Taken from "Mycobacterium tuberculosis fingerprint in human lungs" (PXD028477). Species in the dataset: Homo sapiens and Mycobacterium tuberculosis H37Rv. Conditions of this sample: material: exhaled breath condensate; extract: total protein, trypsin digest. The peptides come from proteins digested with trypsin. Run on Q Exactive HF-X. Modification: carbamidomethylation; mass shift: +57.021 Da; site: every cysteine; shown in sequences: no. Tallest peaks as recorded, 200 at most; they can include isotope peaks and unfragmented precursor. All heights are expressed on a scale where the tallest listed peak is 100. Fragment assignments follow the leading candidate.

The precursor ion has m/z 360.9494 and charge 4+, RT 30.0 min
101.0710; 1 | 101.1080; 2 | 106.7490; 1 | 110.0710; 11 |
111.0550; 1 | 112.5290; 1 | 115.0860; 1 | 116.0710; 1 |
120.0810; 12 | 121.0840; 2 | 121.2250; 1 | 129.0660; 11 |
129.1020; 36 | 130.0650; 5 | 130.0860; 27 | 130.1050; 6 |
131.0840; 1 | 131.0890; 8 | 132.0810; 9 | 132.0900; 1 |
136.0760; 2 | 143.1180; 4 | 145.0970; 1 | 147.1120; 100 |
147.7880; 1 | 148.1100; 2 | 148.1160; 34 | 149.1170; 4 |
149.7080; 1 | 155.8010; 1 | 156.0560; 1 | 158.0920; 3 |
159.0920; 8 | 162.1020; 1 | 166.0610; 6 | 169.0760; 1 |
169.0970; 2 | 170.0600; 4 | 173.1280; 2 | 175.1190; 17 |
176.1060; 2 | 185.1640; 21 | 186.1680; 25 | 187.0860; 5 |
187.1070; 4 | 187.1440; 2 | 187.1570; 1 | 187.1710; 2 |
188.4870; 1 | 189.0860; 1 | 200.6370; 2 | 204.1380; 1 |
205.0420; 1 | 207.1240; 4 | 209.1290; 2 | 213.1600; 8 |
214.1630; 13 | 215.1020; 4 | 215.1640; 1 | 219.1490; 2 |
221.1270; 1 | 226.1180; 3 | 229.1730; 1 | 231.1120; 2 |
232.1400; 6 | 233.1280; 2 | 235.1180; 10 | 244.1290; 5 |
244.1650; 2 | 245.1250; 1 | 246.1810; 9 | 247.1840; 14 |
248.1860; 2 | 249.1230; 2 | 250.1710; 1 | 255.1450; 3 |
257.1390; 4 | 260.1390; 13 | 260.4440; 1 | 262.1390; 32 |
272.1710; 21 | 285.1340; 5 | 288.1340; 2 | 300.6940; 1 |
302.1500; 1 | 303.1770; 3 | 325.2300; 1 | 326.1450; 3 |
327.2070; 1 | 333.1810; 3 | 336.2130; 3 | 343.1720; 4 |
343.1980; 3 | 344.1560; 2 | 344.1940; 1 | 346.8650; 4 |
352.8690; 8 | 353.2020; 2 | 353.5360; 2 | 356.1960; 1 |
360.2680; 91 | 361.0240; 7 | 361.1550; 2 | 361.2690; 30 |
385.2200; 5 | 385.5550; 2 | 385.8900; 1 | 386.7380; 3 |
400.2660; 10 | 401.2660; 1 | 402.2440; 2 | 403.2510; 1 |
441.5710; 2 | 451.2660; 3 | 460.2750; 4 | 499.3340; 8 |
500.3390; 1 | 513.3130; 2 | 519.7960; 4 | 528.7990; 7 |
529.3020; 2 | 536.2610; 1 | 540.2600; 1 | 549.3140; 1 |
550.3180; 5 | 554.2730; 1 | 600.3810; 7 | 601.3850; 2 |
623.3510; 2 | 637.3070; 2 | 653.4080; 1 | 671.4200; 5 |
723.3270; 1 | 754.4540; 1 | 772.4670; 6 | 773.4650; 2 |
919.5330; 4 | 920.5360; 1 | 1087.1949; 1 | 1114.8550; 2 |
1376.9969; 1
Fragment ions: y1 (175.1190) | y2 (272.1710) | y3 (400.2660) | y3++ (200.6370) | y4 (499.3340) | y4++ (250.1710) | y5 (600.3810) | y5++ (300.6940) | y6 (671.4200) | y6++ (336.2130) | y7 (772.4670) | y7++ (386.7380) | y8 (919.5330) | y8++ (460.2750) | y9++ (528.7990) | y9+++ (352.8690) | y10+++ (385.2200) | b2 (288.1340) | y1-NH3 (158.0920) | y2-NH3 (255.1450) | y6-H2O (653.4080) | y6-H2O++ (327.2070) | y7-H2O (754.4540) | y8-H2O++ (451.2660) | y9-H2O++ (519.7960) | a2 (260.1390) | internal-PHFTA (554.2730) | imm(K) (101.1080) | imm(H) (110.0710) | imm(F) (120.0810) | imm(W) (159.0920) | imm(F) M+1 (121.0840) | y9+++ M+1 (353.2020) | y9+++ M+2 (353.5360) | y10+++ M+1 (385.5550) | y10+++ M+2 (385.8900) | y3 M+1 (401.2660) | y4 M+1 (500.3390) | y9++ M+1 (529.3020) | y5 M+1 (601.3850) | y7 M+1 (773.4650) | y8 M+1 (920.5360)
Proposed peptide: TWPHFTATVKPR
ID confidence: 98%
Chemical formula: C68H101N19O16
Calculated mass: 1439.7674 Da
Matched intensity: 23%
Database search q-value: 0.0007
Protein: N-acetylmuramoyl-L-alanine amidase (PGLYRP2, Q96PD5)
Protein positions: 541-552
Organism: Homo sapiens
Residues the ladder does not order: T1-W2